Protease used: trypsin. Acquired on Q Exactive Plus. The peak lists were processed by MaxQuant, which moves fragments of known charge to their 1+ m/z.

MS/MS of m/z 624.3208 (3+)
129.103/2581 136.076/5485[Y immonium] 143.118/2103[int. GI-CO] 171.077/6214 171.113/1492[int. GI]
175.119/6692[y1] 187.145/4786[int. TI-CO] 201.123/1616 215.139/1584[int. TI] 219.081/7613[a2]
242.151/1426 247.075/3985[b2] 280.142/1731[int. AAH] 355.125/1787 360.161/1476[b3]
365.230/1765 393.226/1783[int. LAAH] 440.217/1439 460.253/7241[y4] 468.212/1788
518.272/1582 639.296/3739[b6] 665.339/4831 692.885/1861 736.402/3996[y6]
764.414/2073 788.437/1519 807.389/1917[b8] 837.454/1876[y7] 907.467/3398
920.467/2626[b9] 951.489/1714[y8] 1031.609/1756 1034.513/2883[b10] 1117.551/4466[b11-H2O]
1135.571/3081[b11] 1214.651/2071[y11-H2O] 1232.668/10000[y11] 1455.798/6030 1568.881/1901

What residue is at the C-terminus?
Arginine (R)

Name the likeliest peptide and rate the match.
DMLAAHPAINTIYGIDR - 0.99

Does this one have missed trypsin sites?
No missed cleavages.

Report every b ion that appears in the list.
b2, b3, b6, b8, b9, b10 and b11.

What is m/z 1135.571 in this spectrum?
At m/z 1135.571 the ion is b11, which denotes the first 11 residues (DMLAAHPAINT), charge 1+.